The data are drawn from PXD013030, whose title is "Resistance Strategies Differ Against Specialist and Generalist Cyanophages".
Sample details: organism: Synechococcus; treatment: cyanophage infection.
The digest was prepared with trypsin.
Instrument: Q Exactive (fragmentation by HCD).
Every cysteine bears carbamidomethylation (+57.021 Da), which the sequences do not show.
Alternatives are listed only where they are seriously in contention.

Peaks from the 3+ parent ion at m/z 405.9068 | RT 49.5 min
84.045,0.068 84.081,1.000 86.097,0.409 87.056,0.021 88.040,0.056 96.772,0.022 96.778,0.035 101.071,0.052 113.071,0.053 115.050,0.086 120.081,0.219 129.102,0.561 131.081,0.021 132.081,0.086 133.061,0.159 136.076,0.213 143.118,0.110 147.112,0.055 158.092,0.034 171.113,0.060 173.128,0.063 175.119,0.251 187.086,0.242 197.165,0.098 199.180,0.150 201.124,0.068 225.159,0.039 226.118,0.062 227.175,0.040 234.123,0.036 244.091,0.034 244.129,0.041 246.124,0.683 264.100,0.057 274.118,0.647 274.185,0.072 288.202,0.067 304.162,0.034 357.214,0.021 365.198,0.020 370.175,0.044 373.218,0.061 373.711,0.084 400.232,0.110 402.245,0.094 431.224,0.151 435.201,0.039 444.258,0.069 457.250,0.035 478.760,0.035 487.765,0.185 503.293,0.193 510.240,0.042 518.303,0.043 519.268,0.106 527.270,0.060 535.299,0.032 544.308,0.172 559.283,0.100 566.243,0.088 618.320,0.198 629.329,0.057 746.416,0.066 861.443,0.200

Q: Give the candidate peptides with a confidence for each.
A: KLIDKDTQVR
ID confidence: confident
Lower-ranked matches: none

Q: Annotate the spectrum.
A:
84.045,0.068[Imm-Q-NH3] 84.081,1.000[Imm-K-NH3] 86.097,0.409[Imm-L/I] 87.056,0.021[none] 88.040,0.056[Imm-D] 96.772,0.022[none] 96.778,0.035[none] 101.071,0.052[Imm-Q] 113.071,0.053[none] 115.050,0.086[none] 120.081,0.219[none] 129.102,0.561[none] 131.081,0.021[none] 132.081,0.086[none] 133.061,0.159[none] 136.076,0.213[none] 143.118,0.110[none] 147.112,0.055[none] 158.092,0.034[y1-NH3] 171.113,0.060[none] 173.128,0.063[none] 175.119,0.251[y1] 187.086,0.242[none] 197.165,0.098[none] 199.180,0.150[none] 201.124,0.068[none] 225.159,0.039[b2-NH3] 226.118,0.062[none] 227.175,0.040[none] 234.123,0.036[none] 244.091,0.034[none] 244.129,0.041[none] 246.124,0.683[none] 264.100,0.057[none] 274.118,0.647[none] 274.185,0.072[y2] 288.202,0.067[none] 304.162,0.034[none] 357.214,0.021[b6++] 365.198,0.020[y6-NH3++] 370.175,0.044[none] 373.218,0.061[none] 373.711,0.084[y6++] 400.232,0.110[p-NH3+++] 402.245,0.094[y3] 431.224,0.151[y7++] 435.201,0.039[none] 444.258,0.069[none] 457.250,0.035[none] 478.760,0.035[y8-H2O++] 487.765,0.185[y8++] 503.293,0.193[y4] 510.240,0.042[none] 518.303,0.043[none] 519.268,0.106[none] 527.270,0.060[none] 535.299,0.032[y9-H2O++] 544.308,0.172[y9++] 559.283,0.100[none] 566.243,0.088[none] 618.320,0.198[y5] 629.329,0.057[none] 746.416,0.066[y6] 861.443,0.200[y7]